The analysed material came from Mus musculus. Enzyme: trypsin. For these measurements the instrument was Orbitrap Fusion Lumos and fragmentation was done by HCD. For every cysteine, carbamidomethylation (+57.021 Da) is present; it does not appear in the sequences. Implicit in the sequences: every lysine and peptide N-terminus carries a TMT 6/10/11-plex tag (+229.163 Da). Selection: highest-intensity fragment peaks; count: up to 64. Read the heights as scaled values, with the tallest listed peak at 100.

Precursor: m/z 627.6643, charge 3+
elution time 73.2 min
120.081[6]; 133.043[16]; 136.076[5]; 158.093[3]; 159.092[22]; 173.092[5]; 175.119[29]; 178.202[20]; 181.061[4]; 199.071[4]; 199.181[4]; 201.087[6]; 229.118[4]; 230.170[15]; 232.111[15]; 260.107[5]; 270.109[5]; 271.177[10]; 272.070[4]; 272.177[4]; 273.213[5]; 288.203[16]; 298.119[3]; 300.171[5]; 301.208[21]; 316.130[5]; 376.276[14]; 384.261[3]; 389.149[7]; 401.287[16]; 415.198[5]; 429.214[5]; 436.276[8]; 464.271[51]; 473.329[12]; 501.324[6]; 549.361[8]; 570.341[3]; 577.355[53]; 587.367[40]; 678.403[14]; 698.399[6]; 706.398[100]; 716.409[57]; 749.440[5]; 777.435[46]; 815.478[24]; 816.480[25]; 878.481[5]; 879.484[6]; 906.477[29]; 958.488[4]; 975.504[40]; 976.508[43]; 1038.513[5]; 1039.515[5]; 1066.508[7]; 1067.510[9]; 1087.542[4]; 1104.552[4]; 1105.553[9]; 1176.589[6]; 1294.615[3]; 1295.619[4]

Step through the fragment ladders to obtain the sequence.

With m/z 627.6643 and charge 3+, the precursor has a neutral mass of 1879.971 Da.

y series, C-terminal end first, starting from the mass of water plus a proton (19.018):
y1 175.119: +156.101 = R
y2 288.203: +113.084 = L/I
y3 401.287: +113.084 = L/I
y4 587.367: +186.080 = W
y5 716.409: +129.042 = E
y6 815.478: +99.069 = V
y7 975.504: +160.026 = C(+57.02)
y8 1104.552: +129.048 = E
Gap between the last y ion and the whole peptide (MH+): 776.43 = a stretch of undetermined residues

With a proton (1.007) as the starting point, the b ladder from the N-terminus reads:
b1 301.208: +300.201 = A with the terminal +229.16
b2 464.271: +163.063 = Y
b3 577.355: +113.084 = L/I
b4 706.398: +129.043 = E
b5 777.435: +71.037 = A
b6 906.477: +129.042 = E
b7 1066.508: +160.031 = C(+57.02)
b9 1294.615: +228.107 = possibly D + L/I, or E + V, or M + P

The matching peptide is AYLEAECVEWLLR; 1879.971 Da is its calculated mass. The ladders do not distinguish L from I.

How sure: high, 99%
Peak labels: 133.043 immonium C(cam); 136.076 immonium Y; 158.093 y(1)-NH3+; 159.092 immonium W; 173.092 int EA-CO; 175.119 y(1)+; 201.087 int EA; 229.118 int VE; 230.170 whole tag; 232.111 int CV-CO; 260.107 int CV; 271.177 y(2)-NH3+; 272.177 int WL-CO; 273.213 a(1)+; 288.203 y(2)+; 298.119 int EW-H2O; 300.171 int WL; 301.208 b(1)+; 316.130 int EW; 384.261 y(3)-NH3+; 389.149 int ECV; 401.287 y(3)+; 415.198 int VEW; 429.214 int EWL; 436.276 a(2)+; 464.271 b(2)+; 549.361 a(3)+; 570.341 y(4)-NH3+; 577.355 b(3)+; 587.367 y(4)+; 678.403 a(4)+; 698.399 y(5)-H2O+; 706.398 b(4)+; 716.409 y(5)+; 749.440 a(5)+; 777.435 b(5)+; 815.478 y(6)+; 816.480 y(6)+ isotope; 878.481 a(6)+; 906.477 b(6)+; 958.488 y(7)-NH3+; 975.504 y(7)+; 976.508 y(7)+ isotope; 1038.513 a(7)+; 1039.515 a(7)+ isotope; 1066.508 b(7)+; 1067.510 b(7)+ isotope; 1104.552 y(8)+; 1294.615 b(9)+; 1295.619 b(9)+ isotope